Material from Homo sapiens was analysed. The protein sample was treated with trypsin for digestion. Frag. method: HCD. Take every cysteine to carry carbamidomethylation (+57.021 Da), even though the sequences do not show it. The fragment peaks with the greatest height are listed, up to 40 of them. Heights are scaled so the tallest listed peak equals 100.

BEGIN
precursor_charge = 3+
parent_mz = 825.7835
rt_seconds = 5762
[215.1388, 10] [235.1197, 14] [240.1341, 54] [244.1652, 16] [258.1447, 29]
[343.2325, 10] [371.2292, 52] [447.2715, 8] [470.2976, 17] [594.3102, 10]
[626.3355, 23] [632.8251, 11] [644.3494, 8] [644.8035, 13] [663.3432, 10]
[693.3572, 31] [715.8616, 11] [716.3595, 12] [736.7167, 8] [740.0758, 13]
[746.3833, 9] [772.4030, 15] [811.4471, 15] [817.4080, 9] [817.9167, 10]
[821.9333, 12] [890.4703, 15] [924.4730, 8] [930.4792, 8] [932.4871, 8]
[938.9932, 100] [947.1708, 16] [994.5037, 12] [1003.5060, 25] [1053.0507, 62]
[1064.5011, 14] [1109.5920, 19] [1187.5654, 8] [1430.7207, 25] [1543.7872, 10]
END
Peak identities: 244.1652 is y2+ +PK, 746.3833 is y6+, 1430.7207 is y12+, 715.8616 is y12++, 1543.7872 is y13+ +I, 772.4030 is y13++, 821.9333 is y14++ +V, 890.4703 is y15++ +H, 938.9932 is y16++ +P, 1003.5060 is y17++ +E, 1053.0507 is y18++ +V, 1109.5920 is y19++ +I, 258.1447 is b2+ +[Carbamyl]-TL, 371.2292 is b3+ +I, 470.2976 is b4+ +V, 930.4792 is y16-NH3++, 994.5037 is y17-H2O++, 240.1341 is b2-H2O+, 343.2325 is a3+, 235.1197 is internal PH, 447.2715 is internal PHVI, 716.3595 is y12++ isotope
Top candidate: [Carbamyl]-TLIVEPHVIPNRGPYPYNQPK, 99%
Modifications: carbamylation on the N-terminus; Mass error: +8.7 ppm; Intensity explained: 70%; Protein match: RNA helicase aquarius (AQR, O60306); Location: 776-796; Order not fixed by the main ion series: T1-L2, P10-Y15, P16-Q19, P20-K21